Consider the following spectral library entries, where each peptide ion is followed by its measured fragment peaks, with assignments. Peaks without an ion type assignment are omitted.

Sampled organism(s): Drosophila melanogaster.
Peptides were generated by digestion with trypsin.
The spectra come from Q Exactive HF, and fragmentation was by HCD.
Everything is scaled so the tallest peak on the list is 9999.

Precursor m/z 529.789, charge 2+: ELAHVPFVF
102.055=486 (a1)
110.072=2458 (H immonium)
120.081=9999 (F immonium)
166.086=4919 (y1)
209.103=342 (internal AH)
215.139=420 (a2)
237.135=579 (internal HV)
265.156=396 (y2)
308.172=565 (internal AHV)
322.187=323 (internal LAH)
405.226=699 (internal AHVP)
423.237=779 (a4)
433.218=1789 (b4-H2O)
451.230=2925 (b4)
522.303=1201 (a5)
532.287=1794 (b5-H2O)
550.299=3567 (b5)
629.341=459 (b6-H2O)
647.351=403 (b6)
776.406=459 (b7-H2O)
794.420=1081 (b7)
ID confidence: almost certain

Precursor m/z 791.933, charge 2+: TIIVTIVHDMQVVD
101.071=1877 (Q immonium)
110.072=1434 (H immonium)
171.149=1205 (internal VV-CO)
185.165=923 (internal IV-CO)
187.144=9999 (a2)
199.144=833 (internal VV)
201.124=589 (internal VT)
213.160=790 (internal IV)
215.139=8007 (b2)
233.113=2303 (y2)
253.093=643 (internal HD)
296.197=617 (internal IVT-H2O)
314.208=606 (internal IVT)
328.223=3076 (b3)
427.292=740 (b4)
510.331=873 (b5-H2O)
512.192=1476 (internal HDMQ)
623.415=788 (b6-H2O)
992.579=1304 (b9)
1123.616=1589 (b10)
1251.678=2817 (b11)
1350.746=887 (b12)
ID confidence: almost certain

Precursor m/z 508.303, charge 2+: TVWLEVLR
158.092=273 (y1-NH3)
159.092=4453 (W immonium)
173.129=9999 (a2)
175.119=1686 (y1)
201.123=1548 (b2)
243.134=277 (internal LE)
271.176=572 (y2-NH3)
272.176=1415 (internal WL-CO)
288.203=377 (y2)
300.171=604 (internal WL)
342.205=244 (internal LEV)
370.245=240 (y3-NH3)
387.271=1209 (y3)
399.729=582 (y6-NH3 2+)
429.213=623 (internal WLE)
498.304=456 (y4-H2O)
499.295=238 (prec-H2O 2+)
516.314=2956 (y4)
629.398=3667 (y5)
798.453=292 (y6-NH3)
815.477=7157 (y6)
ID confidence: almost certain

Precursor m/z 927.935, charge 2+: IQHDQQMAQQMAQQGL
101.071=7524 (Q immonium)
104.053=2093 (M immonium)
110.072=2690 (H immonium)
132.102=3974 (y1)
189.123=4143 (y2)
200.103=6879 (internal AQ)
253.093=2295 (internal HD)
257.125=6088 (internal QQ)
299.171=9999 (y3-H2O)
317.182=5947 (y3)
328.161=3930 (internal AQQ)
331.143=3708 (internal QMA)
379.209=2541 (b3)
381.151=1795 (internal QHD)
427.231=5283 (y4-H2O)
428.214=2722 (y4-NH3)
459.202=3791 (internal QQMA)
494.236=2746 (b4)
509.211=2585 (internal QHDQ)
540.748=2510 (b9 2+)
604.777=4265 (b10 2+)
622.296=3437 (b5)
750.354=6630 (b6)
881.394=6655 (b7)
952.431=7157 (b8)
1080.490=6108 (b9)
1208.549=5063 (b10)
1339.588=2929 (b11)
1410.624=2829 (b12)
ID confidence: almost certain

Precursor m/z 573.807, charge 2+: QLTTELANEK
101.071=2597 (a1)
102.055=2195 (E immonium)
129.102=5288 (y1-H2O)
130.086=3398 (y1-NH3)
147.113=4106 (y1)
185.092=2954 (internal TT-H2O)
203.103=2087 (internal TT)
214.155=9999 (a2)
224.139=4152 (b2-H2O)
225.123=2158 (b2-NH3)
231.098=1888 (internal TE)
242.150=2336 (b2)
258.145=3261 (y2-H2O)
276.155=2788 (y2)
326.171=2187 (b3-NH3)
373.172=2697 (y3-NH3)
390.198=5190 (y3)
461.236=7411 (y4)
555.278=2488 (b5-H2O)
564.799=4687 (prec-H2O 2+)
668.363=1658 (b6-H2O)
703.363=4929 (y6)
804.410=4758 (y7)
905.458=8114 (y8)
ID confidence: almost certain